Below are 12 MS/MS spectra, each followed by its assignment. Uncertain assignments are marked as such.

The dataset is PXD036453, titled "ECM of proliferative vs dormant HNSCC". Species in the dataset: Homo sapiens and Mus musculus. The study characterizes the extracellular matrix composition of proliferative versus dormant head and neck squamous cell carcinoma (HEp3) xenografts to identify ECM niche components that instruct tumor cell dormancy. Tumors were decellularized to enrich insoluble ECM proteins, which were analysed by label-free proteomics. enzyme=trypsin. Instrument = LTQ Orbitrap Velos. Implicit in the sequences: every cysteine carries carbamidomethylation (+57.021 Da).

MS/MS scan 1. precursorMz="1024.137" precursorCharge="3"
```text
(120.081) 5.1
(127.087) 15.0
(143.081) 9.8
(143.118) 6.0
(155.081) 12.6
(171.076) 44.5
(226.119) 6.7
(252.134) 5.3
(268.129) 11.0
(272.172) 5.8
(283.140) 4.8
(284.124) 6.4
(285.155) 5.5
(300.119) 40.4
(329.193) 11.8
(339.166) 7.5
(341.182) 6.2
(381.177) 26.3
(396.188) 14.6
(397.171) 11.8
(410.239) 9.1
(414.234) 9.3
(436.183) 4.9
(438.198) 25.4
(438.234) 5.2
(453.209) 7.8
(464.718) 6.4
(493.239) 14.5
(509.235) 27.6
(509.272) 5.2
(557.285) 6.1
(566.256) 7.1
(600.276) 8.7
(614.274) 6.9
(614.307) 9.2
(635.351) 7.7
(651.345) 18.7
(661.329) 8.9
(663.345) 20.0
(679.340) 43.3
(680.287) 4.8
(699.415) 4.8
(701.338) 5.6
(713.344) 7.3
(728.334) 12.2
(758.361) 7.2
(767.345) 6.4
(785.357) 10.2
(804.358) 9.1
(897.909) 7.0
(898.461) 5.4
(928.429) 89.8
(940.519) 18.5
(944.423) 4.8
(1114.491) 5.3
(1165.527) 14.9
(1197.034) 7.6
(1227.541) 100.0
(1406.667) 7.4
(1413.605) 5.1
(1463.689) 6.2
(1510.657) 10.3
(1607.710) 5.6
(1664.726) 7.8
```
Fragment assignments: 272.17 y2 +PR, 329.19 y3 +G, 557.29 y5 +PM, 614.31 y6 +G, 701.34 y7 +S, 758.36 y8 +G, 928.43 y10 +P(ox)G, 464.72 y10++, 1114.49 y12 +GE, 1227.54 y13 +P(ox), 614.27 y13++, 1413.61 y15 +GE, 1510.66 y16 +P, 1607.71 y17 +P, 804.36 y17++, 1664.73 y18 +G, 341.18 b4, 438.23 b5 +P, 679.34 b8 +P(ox)GA, 1406.67 b15, 1463.69 b16 +G, 661.33 b8-H2O, 143.12 a2, 410.24 a5, 651.35 a8, 127.09 internal GP-CO, 143.08 internal P(ox)G-CO, 155.08 internal GP, 171.08 internal P(ox)G, 226.12 internal PQ, 252.13 internal GPP, 268.13 internal P(ox)GP, 283.14 internal GPQ, 284.12 internal PGE, 300.12 internal GEP(ox), 339.17 internal PP(ox)GA, 381.18 internal P(ox)GPP(ox), 396.19 internal P(ox)GPQ, 397.17 internal PGEP(ox), 438.20 internal P(ox)GPP(ox)G, 453.21 internal P(ox)GPQG, 509.24 internal P(ox)GPP(ox)GA, 600.28 internal P(ox)GPQGF, 120.08 immonium F
Proposed sequence: GLP(ox)GPP(ox)GAP(ox)GPQGFQGPPGEP(ox)GEP(ox)GGSGPMGPR (prob. 70%)

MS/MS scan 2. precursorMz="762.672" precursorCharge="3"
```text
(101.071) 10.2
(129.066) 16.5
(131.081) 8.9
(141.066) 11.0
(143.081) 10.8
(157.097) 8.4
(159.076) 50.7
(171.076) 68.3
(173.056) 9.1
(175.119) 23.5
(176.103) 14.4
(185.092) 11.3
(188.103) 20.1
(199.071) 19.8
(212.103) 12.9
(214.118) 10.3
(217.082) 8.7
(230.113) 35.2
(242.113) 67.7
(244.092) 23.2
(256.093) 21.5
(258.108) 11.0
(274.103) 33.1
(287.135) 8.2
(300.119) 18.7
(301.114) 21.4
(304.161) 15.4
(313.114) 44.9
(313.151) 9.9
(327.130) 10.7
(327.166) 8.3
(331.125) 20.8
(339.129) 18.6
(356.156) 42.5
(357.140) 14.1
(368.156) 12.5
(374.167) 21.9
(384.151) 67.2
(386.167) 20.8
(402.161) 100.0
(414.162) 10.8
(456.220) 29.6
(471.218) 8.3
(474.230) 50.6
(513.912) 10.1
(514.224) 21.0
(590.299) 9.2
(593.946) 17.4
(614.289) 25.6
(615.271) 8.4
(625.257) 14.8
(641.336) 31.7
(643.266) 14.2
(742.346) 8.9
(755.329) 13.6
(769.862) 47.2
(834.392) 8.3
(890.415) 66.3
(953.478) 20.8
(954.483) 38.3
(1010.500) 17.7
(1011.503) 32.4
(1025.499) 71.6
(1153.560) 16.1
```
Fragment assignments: no ion series assigned
Proposed sequence: unknown

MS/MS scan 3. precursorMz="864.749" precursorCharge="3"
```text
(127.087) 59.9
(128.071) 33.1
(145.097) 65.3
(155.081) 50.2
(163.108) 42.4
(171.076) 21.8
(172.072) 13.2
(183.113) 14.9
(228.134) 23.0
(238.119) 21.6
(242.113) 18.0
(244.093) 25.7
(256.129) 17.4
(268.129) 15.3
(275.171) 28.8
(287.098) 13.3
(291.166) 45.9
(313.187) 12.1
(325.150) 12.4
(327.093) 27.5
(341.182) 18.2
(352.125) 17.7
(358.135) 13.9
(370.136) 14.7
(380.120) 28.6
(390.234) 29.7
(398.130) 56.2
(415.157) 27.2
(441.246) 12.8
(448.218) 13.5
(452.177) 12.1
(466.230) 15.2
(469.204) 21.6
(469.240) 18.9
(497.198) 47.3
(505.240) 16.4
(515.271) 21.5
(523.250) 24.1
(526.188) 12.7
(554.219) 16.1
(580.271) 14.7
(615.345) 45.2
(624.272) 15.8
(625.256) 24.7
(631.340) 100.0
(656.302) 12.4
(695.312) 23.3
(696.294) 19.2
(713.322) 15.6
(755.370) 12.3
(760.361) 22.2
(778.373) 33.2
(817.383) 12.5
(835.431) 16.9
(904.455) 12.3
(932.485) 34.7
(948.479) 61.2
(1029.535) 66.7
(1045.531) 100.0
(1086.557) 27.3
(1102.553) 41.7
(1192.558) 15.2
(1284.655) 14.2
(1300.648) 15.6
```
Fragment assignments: no ion series assigned
Proposed sequence: unknown

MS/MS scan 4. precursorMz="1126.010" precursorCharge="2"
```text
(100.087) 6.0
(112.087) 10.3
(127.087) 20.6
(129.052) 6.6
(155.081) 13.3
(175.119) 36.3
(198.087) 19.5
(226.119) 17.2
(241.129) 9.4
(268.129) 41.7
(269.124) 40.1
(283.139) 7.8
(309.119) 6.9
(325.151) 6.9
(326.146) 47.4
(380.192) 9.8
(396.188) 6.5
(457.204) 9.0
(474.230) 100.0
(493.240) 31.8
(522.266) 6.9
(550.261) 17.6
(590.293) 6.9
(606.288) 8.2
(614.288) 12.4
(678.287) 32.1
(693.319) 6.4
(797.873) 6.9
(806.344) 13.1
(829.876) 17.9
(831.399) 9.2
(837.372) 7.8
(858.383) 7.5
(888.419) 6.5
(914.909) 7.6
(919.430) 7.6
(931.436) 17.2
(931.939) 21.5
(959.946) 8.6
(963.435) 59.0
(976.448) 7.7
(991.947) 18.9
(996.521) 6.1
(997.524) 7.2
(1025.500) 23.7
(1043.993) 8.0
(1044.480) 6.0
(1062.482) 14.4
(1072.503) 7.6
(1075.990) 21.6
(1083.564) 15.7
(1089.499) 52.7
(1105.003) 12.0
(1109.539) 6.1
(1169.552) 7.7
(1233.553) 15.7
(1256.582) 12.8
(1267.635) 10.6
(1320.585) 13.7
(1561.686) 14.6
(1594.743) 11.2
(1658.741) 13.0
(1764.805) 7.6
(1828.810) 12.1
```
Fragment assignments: 175.12 y1 +R, 474.23 y4 +P(ox)GE, 678.29 y6 +GM(ox), 806.34 y7 +Q, 919.43 y8 +L, 976.45 y9 +G, 1089.50 y10 +P(ox), 457.20 y4-NH3, 614.29 y6-CH4SO, 1025.50 y10-CH4SO, 797.87 y16-H2O++, 1764.81 y18-H2O, 226.12 internal AGP, 268.13 internal GPP(ox), 283.14 internal QGP, 325.15 internal GPP(ox)G, 396.19 internal QGPP(ox), 112.09 immonium R-NH3
Proposed sequence: GAAGPDGP(ox)P(ox)GAQGPP(ox)GLQGM(ox)P(ox)GER (prob. 15%); GAAGP(ox)DGPP(ox)GAQGPP(ox)GLQGM(ox)P(ox)GER (prob. 10%); GAAGPDGPP(ox)GAQGP(ox)P(ox)GLQGM(ox)P(ox)GER (prob. 10%)
Localization is not certain.

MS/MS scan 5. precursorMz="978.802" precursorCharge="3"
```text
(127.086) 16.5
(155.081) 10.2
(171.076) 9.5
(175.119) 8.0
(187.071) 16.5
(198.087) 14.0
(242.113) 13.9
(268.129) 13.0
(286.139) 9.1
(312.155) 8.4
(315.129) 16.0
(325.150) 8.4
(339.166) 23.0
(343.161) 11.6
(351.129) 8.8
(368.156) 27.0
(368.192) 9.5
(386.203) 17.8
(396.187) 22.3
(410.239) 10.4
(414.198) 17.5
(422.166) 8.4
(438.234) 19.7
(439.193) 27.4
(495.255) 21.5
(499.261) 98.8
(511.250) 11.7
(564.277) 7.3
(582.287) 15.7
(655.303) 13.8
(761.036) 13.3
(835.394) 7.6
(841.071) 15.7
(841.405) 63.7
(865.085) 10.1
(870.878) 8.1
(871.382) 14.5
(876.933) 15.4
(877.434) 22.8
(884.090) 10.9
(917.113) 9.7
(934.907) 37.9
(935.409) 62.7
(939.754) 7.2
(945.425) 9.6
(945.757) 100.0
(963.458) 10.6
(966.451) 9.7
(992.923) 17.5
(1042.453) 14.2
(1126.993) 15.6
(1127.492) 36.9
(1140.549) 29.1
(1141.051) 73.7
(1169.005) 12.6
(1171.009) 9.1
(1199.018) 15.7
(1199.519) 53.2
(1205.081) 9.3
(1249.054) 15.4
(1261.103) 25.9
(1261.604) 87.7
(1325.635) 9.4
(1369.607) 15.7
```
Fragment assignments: 175.12 y1 +R, 876.93 y19++, 1140.55 y25++, 1261.10 y28++ +P(ox)GA, 187.07 b2 +GE, 286.14 b3 +V, 343.16 b4 +G, 414.20 b5 +A, 655.30 b8 +P(ox)GA, 268.13 b3-H2O, 325.15 b4-H2O, 396.19 b5-H2O, 386.20 a5, 877.43 y19++ isotope, 1141.05 y25++ isotope
Proposed sequence: GEVGAP(ox)GAP(ox)GGKGDSGAP(ox)GERGPP(ox)GTAGIP(ox)GAR (prob. 35%)

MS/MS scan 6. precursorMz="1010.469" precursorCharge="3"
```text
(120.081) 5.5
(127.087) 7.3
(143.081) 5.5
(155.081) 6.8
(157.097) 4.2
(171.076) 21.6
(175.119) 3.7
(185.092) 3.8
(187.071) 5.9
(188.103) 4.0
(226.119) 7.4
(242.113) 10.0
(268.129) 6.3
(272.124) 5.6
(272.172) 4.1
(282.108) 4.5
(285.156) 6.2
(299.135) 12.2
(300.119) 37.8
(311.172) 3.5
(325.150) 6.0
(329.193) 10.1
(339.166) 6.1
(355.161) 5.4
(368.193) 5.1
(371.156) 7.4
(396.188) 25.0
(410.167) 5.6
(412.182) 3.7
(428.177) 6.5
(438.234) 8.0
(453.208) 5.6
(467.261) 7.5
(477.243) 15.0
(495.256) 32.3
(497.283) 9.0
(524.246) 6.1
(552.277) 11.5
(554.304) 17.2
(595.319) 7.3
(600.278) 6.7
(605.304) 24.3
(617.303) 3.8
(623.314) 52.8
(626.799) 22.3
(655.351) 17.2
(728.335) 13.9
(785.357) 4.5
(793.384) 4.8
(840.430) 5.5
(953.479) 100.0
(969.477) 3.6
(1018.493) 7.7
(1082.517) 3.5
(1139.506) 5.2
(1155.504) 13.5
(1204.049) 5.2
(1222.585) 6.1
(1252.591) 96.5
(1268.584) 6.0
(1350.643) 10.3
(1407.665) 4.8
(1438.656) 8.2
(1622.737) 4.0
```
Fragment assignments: 175.12 y1 +R, 272.17 y2 +P, 329.19 y3 +G, 497.28 y5 +PA, 554.30 y6 +G, 655.35 y7 +T, 840.43 y9 +GQ, 953.48 y10 +P(ox), 477.24 y10++, 1082.52 y11 +E, 1252.59 y13 +P(ox)G, 626.80 y13++, 1438.66 y15 +GE, 1622.74 y17 +P(ox)A, 1204.05 y25++, 155.08 b2 +GP, 268.13 b3 +P(ox), 325.15 b4 +G, 396.19 b5 +A, 495.26 b6 +V, 552.28 b7 +G, 623.31 b8 +A, 793.38 b10 +P(ox)G, 1018.49 b12 +PQ, 1222.59 b14 +GF, 1350.64 b15 +Q, 1407.67 b16 +G, 605.30 b8-H2O, 127.09 a2, 368.19 a5, 467.26 a6, 595.32 a8, 143.08 internal P(ox)G-CO, 157.10 internal VG, 171.08 internal P(ox)G, 185.09 internal AP(ox), 187.07 internal GE, 226.12 internal PQ, 242.11 internal P(ox)GA, 282.11 internal GEP(ox)-H2O, 285.16 internal GAVG, 299.14 internal QGP(ox), 300.12 internal GEP(ox), 339.17 internal PP(ox)GA, 371.16 internal P(ox)AGE, 428.18 internal EP(ox)GQ, 438.23 internal PP(ox)GAV, 453.21 internal P(ox)GPQG, 600.28 internal P(ox)GPQGF, 120.08 immonium F
Proposed sequence: GPP(ox)GAVGAP(ox)GPQGFQGP(ox)AGEP(ox)GEP(ox)GQTGPAGPR (prob. 65%); GP(ox)PGAVGAP(ox)GPQGFQGP(ox)AGEP(ox)GEP(ox)GQTGPAGPR (prob. 5%)
Localization is not certain.

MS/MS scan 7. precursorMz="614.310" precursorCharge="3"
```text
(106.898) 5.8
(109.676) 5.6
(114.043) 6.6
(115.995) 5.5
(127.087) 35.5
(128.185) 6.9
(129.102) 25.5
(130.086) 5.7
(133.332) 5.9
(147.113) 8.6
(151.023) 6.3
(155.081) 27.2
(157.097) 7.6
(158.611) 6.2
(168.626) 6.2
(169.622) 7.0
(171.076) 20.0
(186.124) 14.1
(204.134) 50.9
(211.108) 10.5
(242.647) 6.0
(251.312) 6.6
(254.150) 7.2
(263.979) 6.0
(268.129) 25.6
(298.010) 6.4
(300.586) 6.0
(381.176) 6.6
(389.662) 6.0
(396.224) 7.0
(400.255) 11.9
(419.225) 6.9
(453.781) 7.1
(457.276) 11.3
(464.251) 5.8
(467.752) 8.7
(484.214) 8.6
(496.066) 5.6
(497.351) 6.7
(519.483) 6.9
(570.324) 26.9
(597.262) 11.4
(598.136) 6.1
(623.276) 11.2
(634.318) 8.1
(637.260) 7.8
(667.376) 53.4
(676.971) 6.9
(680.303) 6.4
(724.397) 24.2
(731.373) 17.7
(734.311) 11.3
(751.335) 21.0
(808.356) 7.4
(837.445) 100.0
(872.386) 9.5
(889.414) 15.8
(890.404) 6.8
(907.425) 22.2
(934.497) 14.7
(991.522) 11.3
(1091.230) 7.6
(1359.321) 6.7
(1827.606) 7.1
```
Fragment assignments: 147.11 y1 +K, 204.13 y2 +G, 400.26 y4 +PV, 457.28 y5 +G, 570.32 y6 +P(ox), 667.38 y7 +P, 724.40 y8 +G, 837.45 y9 +P(ox), 419.23 y9++, 934.50 y10 +P, 467.75 y10++, 991.52 y11 +G, 157.10 b2 +VG, 254.15 b3 +P, 907.43 b11, 130.09 y1-NH3, 186.12 y2-H2O, 889.41 b11-H2O, 890.40 b11-NH3, 129.10 a2, 127.09 internal GP-CO, 155.08 internal GP, 171.08 internal P(ox)G, 211.11 internal PP(ox), 268.13 internal GPP(ox), 381.18 internal P(ox)GPP(ox), 464.25 internal PP(ox)GPV, 484.21 internal PSGNAG
Proposed sequence: VGPP(ox)GPSGNAGPP(ox)GPP(ox)GPVGK (prob. 65%)

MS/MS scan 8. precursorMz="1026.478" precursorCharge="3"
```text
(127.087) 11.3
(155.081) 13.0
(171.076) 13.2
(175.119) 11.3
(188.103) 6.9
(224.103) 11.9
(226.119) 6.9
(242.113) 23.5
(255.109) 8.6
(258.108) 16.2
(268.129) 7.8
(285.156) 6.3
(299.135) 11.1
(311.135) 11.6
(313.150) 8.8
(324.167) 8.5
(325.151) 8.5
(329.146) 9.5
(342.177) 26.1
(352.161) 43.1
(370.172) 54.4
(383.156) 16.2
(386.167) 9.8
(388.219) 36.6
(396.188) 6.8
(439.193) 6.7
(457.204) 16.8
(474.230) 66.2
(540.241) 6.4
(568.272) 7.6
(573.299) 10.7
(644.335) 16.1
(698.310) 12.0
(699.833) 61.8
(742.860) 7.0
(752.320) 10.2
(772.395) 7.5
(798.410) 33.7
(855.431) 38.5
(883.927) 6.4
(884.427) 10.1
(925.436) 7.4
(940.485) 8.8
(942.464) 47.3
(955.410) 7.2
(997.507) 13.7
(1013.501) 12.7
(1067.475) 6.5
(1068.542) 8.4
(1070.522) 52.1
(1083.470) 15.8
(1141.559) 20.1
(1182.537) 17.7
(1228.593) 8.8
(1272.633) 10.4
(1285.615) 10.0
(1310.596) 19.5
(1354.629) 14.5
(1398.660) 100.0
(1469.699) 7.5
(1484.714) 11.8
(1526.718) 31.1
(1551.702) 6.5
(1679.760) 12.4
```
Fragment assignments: 175.12 y1 +R, 474.23 y4 +P(ox)GE, 644.34 y6 +GL, 798.41 y8 +PG, 855.43 y9 +G, 942.46 y10 +S, 1013.50 y11 +A, 1070.52 y12 +G, 1141.56 y13 +A, 1228.59 y14 +S, 1285.62 y15 +G, 1398.66 y16 +P(ox), 699.83 y16++, 1469.70 y17 +A, 1526.72 y18 +G, 1354.63 y31++, 155.08 b2 +GP, 242.11 b3 +S, 299.14 b4 +G, 370.17 b5 +A, 540.24 b7 +P(ox)G, 1067.48 b12, 1551.70 b18, 1679.76 b20 +GA, 457.20 y4-NH3, 285.16 y5-H2O++, 342.18 y7-H2O++, 224.10 b3-H2O, 352.16 b5-H2O, 127.09 a2, 171.08 internal P(ox)G, 258.11 internal GEA, 313.15 internal PSGA, 329.15 internal SGAP(ox), 386.17 internal P(ox)GSAG
Proposed sequence: GPSGAP(ox)GP(ox)DGNKGEAGAVGAP(ox)GSAGASGPGGLP(ox)GER (prob. 65%)

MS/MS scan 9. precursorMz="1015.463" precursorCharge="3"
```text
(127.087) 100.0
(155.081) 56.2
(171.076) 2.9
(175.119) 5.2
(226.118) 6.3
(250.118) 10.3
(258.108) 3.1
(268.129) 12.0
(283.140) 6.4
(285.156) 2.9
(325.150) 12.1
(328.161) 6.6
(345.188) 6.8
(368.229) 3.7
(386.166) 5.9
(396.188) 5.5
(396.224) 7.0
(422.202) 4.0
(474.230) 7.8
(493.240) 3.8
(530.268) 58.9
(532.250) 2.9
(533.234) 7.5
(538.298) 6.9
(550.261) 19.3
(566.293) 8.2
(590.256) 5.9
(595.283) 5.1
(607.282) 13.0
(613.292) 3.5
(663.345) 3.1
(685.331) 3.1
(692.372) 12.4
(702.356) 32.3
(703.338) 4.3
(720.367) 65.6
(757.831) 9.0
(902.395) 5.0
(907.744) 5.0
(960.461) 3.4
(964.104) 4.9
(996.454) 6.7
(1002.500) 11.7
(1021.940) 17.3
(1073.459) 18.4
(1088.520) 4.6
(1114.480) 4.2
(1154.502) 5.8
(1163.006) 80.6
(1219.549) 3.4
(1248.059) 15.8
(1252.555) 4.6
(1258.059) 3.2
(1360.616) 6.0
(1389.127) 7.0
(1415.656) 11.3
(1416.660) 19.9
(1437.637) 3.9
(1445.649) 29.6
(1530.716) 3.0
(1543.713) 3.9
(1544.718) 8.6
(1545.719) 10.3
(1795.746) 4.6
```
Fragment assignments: 175.12 y1 +R, 345.19 y3 +P(ox)G, 530.27 y5 +GQ, 902.40 y9, 1073.46 y11 +GN, 757.83 y15++, 1021.94 y21++, 1114.48 y23++ +GQ, 1163.01 y24++ +P, 1219.55 y25++ +L, 1248.06 y26++ +G, 1360.62 y28++ +PQ, 1389.13 y29++ +G, 1445.65 y30++ +P(ox), 964.10 y30+++, 996.45 y31+++ +P, 155.08 b2 +GP, 268.13 b3 +P(ox), 325.15 b4 +G, 422.20 b5 +P, 550.26 b6 +Q, 607.28 b7 +G, 720.37 b8 +L, 1002.50 b11 +PGQ, 1530.72 b17, 1258.06 b27++, 328.16 y3-NH3, 1154.50 y24-NH3++, 250.12 b3-H2O, 532.25 b6-H2O, 533.23 b6-NH3, 590.26 b7-NH3, 702.36 b8-H2O, 703.34 b8-NH3, 127.09 a2, 692.37 a8, 171.08 internal P(ox)G, 226.12 internal PQ, 258.11 internal AGE, 283.14 internal GPQ, 396.19 internal P(ox)GPQ, 396.22 internal PQGL, 493.24 internal PP(ox)GPQ, 566.29 internal P(ox)GPQGL
Proposed sequence: GPP(ox)GPQGLPGQP(ox)GTAGEP(ox)GRDGNP(ox)GSDGQP(ox)GR (prob. 40%)

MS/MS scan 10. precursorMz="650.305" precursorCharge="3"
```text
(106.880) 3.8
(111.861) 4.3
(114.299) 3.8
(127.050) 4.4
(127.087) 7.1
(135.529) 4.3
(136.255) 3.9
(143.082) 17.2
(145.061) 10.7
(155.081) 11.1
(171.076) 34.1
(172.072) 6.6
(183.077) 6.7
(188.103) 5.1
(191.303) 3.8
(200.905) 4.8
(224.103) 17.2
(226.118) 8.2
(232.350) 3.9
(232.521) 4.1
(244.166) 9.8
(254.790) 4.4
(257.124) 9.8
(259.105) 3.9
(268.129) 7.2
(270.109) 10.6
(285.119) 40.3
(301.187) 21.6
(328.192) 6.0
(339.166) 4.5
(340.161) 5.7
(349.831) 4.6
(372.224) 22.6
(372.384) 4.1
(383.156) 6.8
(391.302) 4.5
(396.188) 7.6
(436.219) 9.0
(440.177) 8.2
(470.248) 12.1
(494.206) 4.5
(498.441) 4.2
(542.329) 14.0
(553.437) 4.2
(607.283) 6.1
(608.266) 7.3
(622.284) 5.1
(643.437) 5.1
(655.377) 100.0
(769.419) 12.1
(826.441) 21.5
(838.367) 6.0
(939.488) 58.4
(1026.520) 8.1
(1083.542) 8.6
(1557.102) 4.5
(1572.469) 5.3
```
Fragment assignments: 244.17 y2 +PK, 301.19 y3 +G, 372.22 y4 +A, 542.33 y6 +GI, 655.38 y7 +P(ox), 328.19 y7++, 769.42 y8 +N, 826.44 y9 +G, 939.49 y10 +P(ox), 470.25 y10++, 1026.52 y11 +S, 1083.54 y12 +G, 270.11 b3 +DGP, 383.16 b4 +P(ox), 440.18 b5 +G, 608.27 b7 +PA, 145.06 a2, 127.09 internal GP-CO, 143.08 internal P(ox)G-CO, 155.08 internal GP, 171.08 internal P(ox)G, 172.07 internal GN, 226.12 internal GPA, 259.11 internal GNS, 268.13 internal GPP(ox), 285.12 internal P(ox)GN, 339.17 internal P(ox)GPA, 340.16 internal PAGN, 396.19 internal P(ox)GPAG, 436.22 internal PP(ox)GPA
Proposed sequence: DGPP(ox)GPAGNSGSP(ox)GNP(ox)GIAGPK (prob. 75%)

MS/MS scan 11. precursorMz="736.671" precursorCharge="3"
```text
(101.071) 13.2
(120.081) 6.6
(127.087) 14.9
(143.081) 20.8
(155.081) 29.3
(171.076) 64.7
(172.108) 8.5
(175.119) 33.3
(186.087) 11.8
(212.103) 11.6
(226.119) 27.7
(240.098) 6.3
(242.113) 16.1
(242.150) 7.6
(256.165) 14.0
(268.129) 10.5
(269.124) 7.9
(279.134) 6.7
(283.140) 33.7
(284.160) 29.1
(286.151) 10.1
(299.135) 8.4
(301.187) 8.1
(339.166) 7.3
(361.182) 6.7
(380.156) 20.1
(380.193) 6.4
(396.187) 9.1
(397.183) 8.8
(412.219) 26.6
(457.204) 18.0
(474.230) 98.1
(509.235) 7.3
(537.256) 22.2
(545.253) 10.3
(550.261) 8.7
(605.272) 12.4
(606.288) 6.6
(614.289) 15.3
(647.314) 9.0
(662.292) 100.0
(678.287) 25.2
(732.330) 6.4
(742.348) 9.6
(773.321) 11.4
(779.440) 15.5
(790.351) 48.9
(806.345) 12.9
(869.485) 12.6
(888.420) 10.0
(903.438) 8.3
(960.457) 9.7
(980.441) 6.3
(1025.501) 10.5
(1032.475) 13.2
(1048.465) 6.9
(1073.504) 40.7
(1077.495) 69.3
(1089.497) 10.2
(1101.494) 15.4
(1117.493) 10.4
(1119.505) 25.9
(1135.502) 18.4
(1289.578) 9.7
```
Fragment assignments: 175.12 y1 +R, 361.18 y3 +GE, 474.23 y4 +P(ox), 605.27 y5 +M, 662.29 y6 +G, 790.35 y7 +Q, 903.44 y8 +L, 960.46 y9 +G, 1073.50 y10 +P(ox), 537.26 y10++, 155.08 b2 +GP, 226.12 b3 +A, 283.14 b4 +G, 380.19 b5 +P, 550.26 b7 +P(ox)G, 1048.47 b13, 1135.50 b14 +S, 286.15 y2-H2O, 457.20 y4-NH3, 773.32 y7-NH3, 1117.49 b14-H2O, 127.09 a2, 143.08 internal P(ox)G-CO, 171.08 internal P(ox)G, 186.09 internal QG, 242.11 internal P(ox)GA, 242.15 internal LQ, 268.13 internal GPP(ox), 284.16 internal P(ox)GL, 339.17 internal AGPP(ox), 412.22 internal P(ox)GLQ, 101.07 immonium Q
Proposed sequence: GPAGPP(ox)GP(ox)P(ox)GASGSP(ox)GLQGMP(ox)GER (prob. 45%); GPAGP(ox)P(ox)GPP(ox)GASGSP(ox)GLQGMP(ox)GER (prob. 15%); GP(ox)AGPP(ox)GPP(ox)GASGSP(ox)GLQGMP(ox)GER (prob. 5%)
Localization is not certain.

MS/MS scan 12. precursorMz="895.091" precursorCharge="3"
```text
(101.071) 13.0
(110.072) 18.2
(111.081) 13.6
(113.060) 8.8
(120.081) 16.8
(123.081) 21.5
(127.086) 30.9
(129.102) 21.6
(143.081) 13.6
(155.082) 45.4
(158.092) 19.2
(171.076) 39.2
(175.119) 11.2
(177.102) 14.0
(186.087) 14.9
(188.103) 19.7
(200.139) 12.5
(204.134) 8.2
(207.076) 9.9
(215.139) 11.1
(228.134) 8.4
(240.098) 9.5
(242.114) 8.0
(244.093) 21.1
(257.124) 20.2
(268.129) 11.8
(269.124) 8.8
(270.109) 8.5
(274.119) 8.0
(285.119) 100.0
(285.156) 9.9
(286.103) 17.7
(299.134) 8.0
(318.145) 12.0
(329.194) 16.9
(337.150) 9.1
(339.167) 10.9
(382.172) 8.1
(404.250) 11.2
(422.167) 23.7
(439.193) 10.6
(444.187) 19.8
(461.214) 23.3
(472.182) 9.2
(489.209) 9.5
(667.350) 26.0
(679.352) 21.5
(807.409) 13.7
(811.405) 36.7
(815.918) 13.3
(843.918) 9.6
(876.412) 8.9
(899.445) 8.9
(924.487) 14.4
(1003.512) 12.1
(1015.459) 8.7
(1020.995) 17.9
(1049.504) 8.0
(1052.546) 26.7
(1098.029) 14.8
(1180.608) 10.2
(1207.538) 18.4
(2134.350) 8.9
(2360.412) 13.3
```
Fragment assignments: 175.12 y1 +R, 329.19 y3 +GP, 667.35 y7, 811.41 y9 +GS, 924.49 y10 +I, 1052.55 y12 +GA, 1180.61 y13 +Q, 843.92 y19++, 1021.00 y23++, 1049.50 y24++ +G, 1098.03 y25++ +P, 318.15 b3 +GFP(ox), 489.21 b5 +GN, 158.09 y1-NH3, 472.18 b5-NH3, 177.10 a2, 461.21 a5, 242.11 internal P(ox)GA, 257.12 internal QGA, 268.13 internal GPP(ox), 269.12 internal GNP, 285.12 internal P(ox)GN, 339.17 internal P(ox)GPA, 382.17 internal P(ox)GNP, 439.19 internal P(ox)GNPG, 101.07 immonium Q, 110.07 immonium H, 120.08 immonium F
Proposed sequence: GFP(ox)GNPGPP(ox)GSP(ox)GAAGHQGAIGSP(ox)GPAGPR (prob. 35%)